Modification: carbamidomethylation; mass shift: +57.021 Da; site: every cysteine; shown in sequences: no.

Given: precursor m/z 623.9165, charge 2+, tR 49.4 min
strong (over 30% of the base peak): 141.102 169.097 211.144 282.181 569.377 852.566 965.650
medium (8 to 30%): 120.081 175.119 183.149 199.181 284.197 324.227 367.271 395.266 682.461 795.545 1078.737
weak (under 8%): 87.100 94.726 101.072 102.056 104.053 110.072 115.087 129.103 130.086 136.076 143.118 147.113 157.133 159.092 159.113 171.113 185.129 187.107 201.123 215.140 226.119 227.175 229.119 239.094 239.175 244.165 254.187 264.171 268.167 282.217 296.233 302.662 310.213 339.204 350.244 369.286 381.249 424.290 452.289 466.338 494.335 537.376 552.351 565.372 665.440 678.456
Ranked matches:
#1 APLIGLLPALLR (very high)
Formula: C60H107N15O13
Calculated mass: 1245.8173 Da
Precursor mass error: +0.9 ppm
Matched intensity: 83%
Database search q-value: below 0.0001
Source protein: Pumilio domain containing protein (EmuJ_000166400, A0A087VZQ4)
Order taken from the database: A1-P2, P8-L11
Fragment matches: a2 141.102 | int. IG-CO 143.118 | int. AL-CO 157.133 | b2 169.097 | int. IG 171.113 | y1 175.119 | int. PL-CO 183.149 | int. AL 185.129 | int. LI-CO 199.181 | int. PL 211.144 | int. LI 227.175 | a3 254.187 | b3-H2O 264.171 | b3 282.181 | int. LIG 284.197 | int. PLI 324.227 | a4 367.271 | int. PLIG 381.249 | b4 395.266 | a5 424.290 | b5 452.289 | int. PLIGL 494.335 | a6 537.376 | y5-NH3 552.351 | b6 565.372 | y5 569.377 | y6-NH3 665.440 | b7 678.456 | y6 682.461 | y7 795.545 | y8 852.566 | y9 965.650 | y10 1078.737

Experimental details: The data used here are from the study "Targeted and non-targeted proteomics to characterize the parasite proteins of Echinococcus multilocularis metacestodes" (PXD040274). In terms of species, the sample is from Echinococcus multilocularis. Sample conditions: material: metacestode vesicle tissue; method: nanoLC C18, Q Exactive, data-dependent label-free. Digestion: trypsin. The technique used to fragment the peptides was HCD.